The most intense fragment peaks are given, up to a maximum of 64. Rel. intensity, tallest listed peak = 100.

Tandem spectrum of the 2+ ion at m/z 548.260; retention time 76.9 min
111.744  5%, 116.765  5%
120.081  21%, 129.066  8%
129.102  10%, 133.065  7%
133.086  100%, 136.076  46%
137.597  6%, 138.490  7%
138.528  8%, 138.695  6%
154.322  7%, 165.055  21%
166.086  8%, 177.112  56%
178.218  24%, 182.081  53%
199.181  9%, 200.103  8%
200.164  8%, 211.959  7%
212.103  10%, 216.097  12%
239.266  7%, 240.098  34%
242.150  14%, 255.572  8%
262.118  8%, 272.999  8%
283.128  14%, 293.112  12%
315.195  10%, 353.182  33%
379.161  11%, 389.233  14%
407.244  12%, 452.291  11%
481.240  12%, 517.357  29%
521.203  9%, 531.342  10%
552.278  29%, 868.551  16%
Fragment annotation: y1 +Y = 182.081; y2 +T = 283.128; b2 +(pyro)-QQ = 240.098; b3 +L = 353.182; b4 +Q = 481.240; b5 +A = 552.278; y3-H2O = 379.161; a2 = 212.103; immonium F = 120.081; immonium Y = 136.076
Candidate sequences:
  (pyro)-QQLQAFNTY, 0.99
Mods: cyclisation to pyroglutamate on the N-terminus; Chemical formula: C50H70N12O16; Calculated mass: 1094.5033 Da; From protein: Spectrin beta chain, non-erythrocytic 1 (SPTBN1, Q01082); Precursor neutral mass: 1094.505 Da; Stretches of unproven order: Q1-Q2, F6-N7

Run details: The biological material was derived from Homo sapiens. Recorded for this sample: extract: HLA-I bound peptides (immunoprecipitation). The peptides were analyzed without enzymatic digestion. Acquisition: HCD on Orbitrap Fusion Lumos.